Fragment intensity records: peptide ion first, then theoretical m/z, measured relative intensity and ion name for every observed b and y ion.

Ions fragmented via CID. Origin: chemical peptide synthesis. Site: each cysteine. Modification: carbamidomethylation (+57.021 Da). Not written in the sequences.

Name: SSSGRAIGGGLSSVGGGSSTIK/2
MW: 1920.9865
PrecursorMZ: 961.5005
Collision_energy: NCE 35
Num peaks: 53
361.245 4 y3
448.277 8 y4
472.251 2 b11++
475.226 10 b5
515.767 1 b12++
535.309 6 y5
546.263 15 b6
546.798 4 y12++
559.283 2 b13++
575.309 2 y13++
592.330 8 y6
608.818 2 b14++
632.331 11 y15++
637.328 3 b15++
649.352 16 y7
659.347 48 b7
665.839 3 b16++
688.873 3 y16++
694.350 5 b17++
706.373 56 y8
716.369 23 b8
724.391 2 y17++
737.866 8 b18++
773.390 14 b9
781.382 4 b19++
802.442 8 y18++
805.441 33 y9
830.411 10 b10
830.952 20 y19++
831.906 8 b20++
874.469 29 y20++
888.448 16 b21++
892.473 20 y10
917.984 10 y21++
943.496 100 b11
979.505 18 y11
1030.528 30 b12
1092.589 5 y12
1117.560 27 b13
1149.611 8 y13
1206.632 12 y14
1216.628 74 b14
1263.654 48 y15
1273.650 33 b15
1330.671 14 b16
1376.738 7 y16
1387.692 14 b17
1447.775 13 y17
1474.724 12 b18
1561.756 6 b19
1662.804 12 b20
1747.930 5 y20
1775.888 15 b21

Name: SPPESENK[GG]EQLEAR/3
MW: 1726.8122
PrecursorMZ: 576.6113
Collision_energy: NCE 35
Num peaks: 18
185.092 3 b2
246.156 3 y2
375.199 4 y3
411.187 2 b4
488.283 5 y4
492.225 1 b8++
494.265 2 y7++
551.286 2 y8++
556.746 2 b9++
616.341 6 y5
620.776 2 b10++
627.262 1 b6
659.323 3 y10++
723.845 4 y11++
741.305 2 b7
741.839 2 b12++
745.384 4 y6
772.371 100 y12++

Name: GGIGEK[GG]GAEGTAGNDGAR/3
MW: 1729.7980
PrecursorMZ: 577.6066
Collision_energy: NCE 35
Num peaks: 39
228.134 6 b3
246.156 2 y2
266.627 1 y5++
285.156 3 b4
295.138 1 y6++
303.178 9 y3
330.657 6 y7++
381.180 6 y8++
392.701 2 b8++
409.691 13 y9++
414.198 15 b5
418.204 17 y4
457.222 14 b9++
474.212 6 y10++
485.733 5 b10++
509.731 2 y11++
532.247 19 y5
536.257 20 b11++
538.242 12 y12++
571.775 2 b12++
589.269 100 y6
600.286 8 b13++
656.336 16 b6
657.308 18 b14++
659.311 11 y13++
660.306 38 y7
713.358 3 b7
714.821 10 b15++
723.832 7 y14++
743.332 61 b16++
752.343 41 y15++
761.354 6 y8
778.850 1 b17++
784.395 11 b8
808.885 2 y16++
818.375 7 y9
913.437 14 b9
970.459 4 b10
1071.506 3 b11

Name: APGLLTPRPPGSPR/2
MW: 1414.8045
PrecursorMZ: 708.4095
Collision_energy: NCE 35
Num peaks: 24
226.119 7 b3
272.172 10 y2
339.203 17 b4
432.246 13 y8++
452.287 13 b5
482.770 10 y9++
513.278 7 y5
539.312 7 y10++
553.334 10 b6
572.827 3 b12++
595.854 30 y11++
610.331 100 y6
621.354 7 b13++
624.365 53 y12++
650.387 7 b7
672.891 27 y13++
806.488 53 b8
863.485 20 y8
903.541 13 b9
964.532 10 y9
1057.615 7 b11
1077.616 7 y10
1144.647 17 b12
1241.700 10 b13

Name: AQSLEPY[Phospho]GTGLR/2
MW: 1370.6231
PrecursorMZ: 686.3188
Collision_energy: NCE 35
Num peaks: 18
200.103 2 b2
287.135 4 b3
345.224 2 y3
400.219 5 b4
422.192 6 y7++
486.713 1 y8++
503.294 3 y5
529.262 22 b5
586.771 9 y10++
650.800 2 y11++
746.323 1 y6
843.376 100 y7
869.344 1 b7
972.419 13 y8
1027.413 1 b9
1085.503 8 y9
1172.535 17 y10
1197.519 2 b11

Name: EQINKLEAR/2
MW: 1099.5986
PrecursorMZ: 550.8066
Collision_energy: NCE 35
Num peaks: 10
246.156 100 y2
258.108 22 b2
375.199 33 y3
422.256 22 y7++
486.285 56 y8++
488.283 67 y4
616.378 33 y5
730.421 67 y6
843.505 56 y7
855.457 78 b7

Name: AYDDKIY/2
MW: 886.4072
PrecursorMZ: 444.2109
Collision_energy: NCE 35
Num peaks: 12
182.081 18 y1
235.108 30 b2
295.165 2 y2
350.135 7 b3
353.674 1 b6++
408.692 6 y6++
423.260 3 y3
538.287 9 y4
593.257 6 b5
653.314 100 y5
706.341 31 b6
816.377 2 y6

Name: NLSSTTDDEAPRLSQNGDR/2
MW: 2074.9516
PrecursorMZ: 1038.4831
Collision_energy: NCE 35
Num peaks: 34
347.167 3 y3
402.198 2 b4
461.210 5 y4
503.246 3 b5
521.773 6 y9++
557.292 37 y10++
589.269 6 y5
621.813 92 y11++
676.301 13 y6
679.326 100 y12++
700.836 5 b13++
719.321 6 b7
736.840 13 y13++
787.364 6 y14++
789.385 19 y7
808.382 3 b15++
834.348 6 b8
837.888 5 y15++
865.403 3 b16++
881.404 10 y16++
893.914 5 b17++
924.920 10 y17++
945.486 6 y8
951.427 5 b18++
963.390 18 b9
981.462 10 y18++
1113.576 8 y10
1131.480 3 b11
1242.619 8 y11
1287.581 6 b12
1357.646 6 y12
1487.697 2 b14
1674.768 3 y15
1901.847 31 b18

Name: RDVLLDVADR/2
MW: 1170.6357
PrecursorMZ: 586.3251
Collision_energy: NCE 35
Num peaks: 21
175.119 10 y1
272.135 7 b2
299.190 2 b5++
344.685 3 y6++
361.183 2 y3
371.204 2 b3
441.756 4 b8++
460.251 94 y4
484.288 6 b4
499.269 5 b9++
508.275 6 y9++
575.278 7 y5
597.372 5 b5
688.362 4 y6
712.399 100 b6
801.446 5 y7
811.467 9 b7
882.504 7 b8
900.515 14 y8
997.531 52 b9
1015.542 9 y9

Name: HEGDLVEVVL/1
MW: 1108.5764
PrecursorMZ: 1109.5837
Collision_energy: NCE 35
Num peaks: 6
439.157 4 b4
552.241 5 b5
651.310 18 b6
780.352 24 b7
879.421 76 b8
978.489 100 b9

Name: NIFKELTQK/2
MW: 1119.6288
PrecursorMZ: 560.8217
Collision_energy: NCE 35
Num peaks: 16
228.134 16 b2
275.171 3 y2
373.724 2 y6++
375.203 11 b3
376.219 4 y3
447.258 47 y7++
487.769 3 b8++
489.303 3 y4
503.800 59 y8++
618.346 8 y5
632.340 2 b5
745.424 1 b6
746.441 25 y6
846.472 2 b7
893.509 100 y7
974.531 3 b8

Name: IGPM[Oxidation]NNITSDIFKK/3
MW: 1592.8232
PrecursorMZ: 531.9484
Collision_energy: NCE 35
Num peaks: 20
171.113 4 b2
268.166 2 b3
275.208 1 y2
325.697 1 y5++
369.213 7 y6++
415.201 6 b4
419.737 22 y7++
422.276 6 y3
476.279 4 y8++
590.322 5 y10++
643.287 38 b6
650.387 10 y5
663.840 5 y11++
712.366 73 y12++
724.366 1 b13++
737.419 36 y6
740.877 100 y13++
756.371 10 b7
838.467 75 y7
1059.478 2 b10

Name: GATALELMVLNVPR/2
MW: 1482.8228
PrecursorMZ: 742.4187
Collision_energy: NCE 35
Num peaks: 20
272.172 58 y2
371.240 26 y3
414.235 3 b5
485.283 74 y4
543.277 6 b6
598.367 41 y5
627.866 2 y11++
656.361 12 b7
678.389 1 y12++
697.436 26 y6
713.908 6 y13++
787.402 16 b8
828.476 18 y7
886.470 39 b9
941.560 12 y8
999.554 61 b10
1070.603 9 y9
1113.597 18 b11
1183.687 2 y10
1212.666 100 b12